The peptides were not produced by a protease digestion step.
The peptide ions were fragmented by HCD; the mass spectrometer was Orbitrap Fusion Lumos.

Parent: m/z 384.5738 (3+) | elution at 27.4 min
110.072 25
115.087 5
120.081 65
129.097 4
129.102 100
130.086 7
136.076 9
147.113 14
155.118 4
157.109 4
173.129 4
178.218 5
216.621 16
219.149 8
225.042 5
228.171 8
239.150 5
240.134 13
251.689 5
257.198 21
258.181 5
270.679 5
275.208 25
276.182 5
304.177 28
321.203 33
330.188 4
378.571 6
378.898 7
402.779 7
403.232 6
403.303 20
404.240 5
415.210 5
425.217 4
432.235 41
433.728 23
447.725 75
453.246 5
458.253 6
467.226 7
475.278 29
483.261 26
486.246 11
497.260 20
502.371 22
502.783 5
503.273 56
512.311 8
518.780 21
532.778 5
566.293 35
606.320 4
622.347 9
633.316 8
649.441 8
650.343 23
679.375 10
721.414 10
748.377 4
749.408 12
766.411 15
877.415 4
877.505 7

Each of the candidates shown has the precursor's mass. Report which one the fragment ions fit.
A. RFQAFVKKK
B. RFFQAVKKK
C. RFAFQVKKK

RFQAFVKKK, candidate A. Series b and y, matched ions: 13 for A, 9 for B and 9 for C.

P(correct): 99%
Fragment ions: imm F = 120.08, y1-H2O = 129.10, y1-NH3 = 130.09, y1 = 147.11, b3 2+ = 216.62, y4 2+ = 251.69, y2-H2O = 257.20, y2-NH3 = 258.18, y2 = 275.21, a2 = 276.18, b2 = 304.18, precursor-H2O 3+ = 378.57, precursor-NH3 3+ = 378.90, y3 = 403.30, a3 = 404.24, b3-NH3 = 415.21, b3 = 432.24, a4 = 475.28, b4-NH3 = 486.25, y4 = 502.37, b4 = 503.27, a5 = 622.35, b5-NH3 = 633.32, y5 = 649.44, b5 = 650.34, a6 = 721.41, b6 = 749.41, b7 = 877.51